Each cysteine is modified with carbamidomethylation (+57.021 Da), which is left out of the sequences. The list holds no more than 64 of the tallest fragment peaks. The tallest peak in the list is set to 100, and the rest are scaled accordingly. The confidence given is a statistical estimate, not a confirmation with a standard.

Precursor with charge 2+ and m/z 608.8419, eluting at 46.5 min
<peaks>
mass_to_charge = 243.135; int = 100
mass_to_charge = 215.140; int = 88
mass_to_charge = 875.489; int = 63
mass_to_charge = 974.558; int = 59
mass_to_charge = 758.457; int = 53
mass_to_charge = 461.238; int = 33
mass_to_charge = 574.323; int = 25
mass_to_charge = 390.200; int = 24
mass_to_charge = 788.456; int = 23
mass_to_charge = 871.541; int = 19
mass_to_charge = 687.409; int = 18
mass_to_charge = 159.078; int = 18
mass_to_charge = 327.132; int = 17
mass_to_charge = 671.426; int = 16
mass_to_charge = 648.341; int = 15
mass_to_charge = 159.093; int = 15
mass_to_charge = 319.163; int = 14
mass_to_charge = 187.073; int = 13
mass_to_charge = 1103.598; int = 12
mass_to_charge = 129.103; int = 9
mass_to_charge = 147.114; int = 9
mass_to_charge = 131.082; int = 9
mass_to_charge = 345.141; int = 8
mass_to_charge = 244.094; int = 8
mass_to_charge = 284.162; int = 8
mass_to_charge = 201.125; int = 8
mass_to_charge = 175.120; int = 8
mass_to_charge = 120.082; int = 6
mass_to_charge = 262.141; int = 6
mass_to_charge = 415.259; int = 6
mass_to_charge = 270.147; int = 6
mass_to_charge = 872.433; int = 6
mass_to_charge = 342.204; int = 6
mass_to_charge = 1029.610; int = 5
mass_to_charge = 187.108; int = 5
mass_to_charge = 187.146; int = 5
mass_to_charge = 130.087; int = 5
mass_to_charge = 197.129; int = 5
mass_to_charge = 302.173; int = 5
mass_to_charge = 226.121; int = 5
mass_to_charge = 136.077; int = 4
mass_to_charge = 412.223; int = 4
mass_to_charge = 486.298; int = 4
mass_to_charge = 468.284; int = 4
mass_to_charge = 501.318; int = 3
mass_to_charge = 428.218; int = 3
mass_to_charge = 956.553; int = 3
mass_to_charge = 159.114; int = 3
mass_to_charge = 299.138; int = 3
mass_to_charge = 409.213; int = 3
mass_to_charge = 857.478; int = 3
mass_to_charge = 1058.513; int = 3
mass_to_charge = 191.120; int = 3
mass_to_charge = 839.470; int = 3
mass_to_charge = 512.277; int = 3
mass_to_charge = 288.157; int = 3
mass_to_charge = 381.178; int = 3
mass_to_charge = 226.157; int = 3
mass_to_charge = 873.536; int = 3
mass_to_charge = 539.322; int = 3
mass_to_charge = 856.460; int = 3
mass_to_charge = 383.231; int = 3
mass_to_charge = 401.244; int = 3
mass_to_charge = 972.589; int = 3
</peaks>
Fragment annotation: 147.11 -> y1, 262.14 -> y2, 319.16 -> y3, 390.20 -> y4, 461.24 -> y5, 574.32 -> y6, 687.41 -> y7, 788.46 -> y8, 875.49 -> y9, 974.56 -> y10, 1103.60 -> y11, 243.14 -> b2, 342.20 -> b3, 129.10 -> y1-H2O, 130.09 -> y1-NH3, 857.48 -> y9-H2O, 956.55 -> y10-H2O, 512.28 -> b5-H2O, 215.14 -> a2, 159.11 -> internal-VS-CO, 187.11 -> internal-VS, 244.09 -> internal-AGD, 270.15 -> internal-VST-H2O, 284.16 -> internal-STL-H2O, 288.16 -> internal-VST, 302.17 -> internal-STL, 401.24 -> internal-VSTL, 415.26 -> internal-STLL
Rank 1: LEVSTLLAAGDK
Assignment confidence: 0.99
Calculated mass: 1215.6711 Da
Error: -1.5 ppm
Share of listed intensity explained: 66%
Bond coverage: 11 of 11
Protein's organism: Trichoplusia ni

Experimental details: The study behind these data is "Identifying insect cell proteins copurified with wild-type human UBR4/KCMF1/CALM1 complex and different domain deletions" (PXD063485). Sample origin: Trichoplusia ni. Recorded for this sample: strain: High Five cells; material: purified recombinant human UBR4/KCMF1/CALM1 complex with copurified insect proteins; extract: HisTrap affinity and size-exclusion purification. The proteins underwent trypsin digestion. Spectra were recorded on Orbitrap Exploris 480 using HCD fragmentation.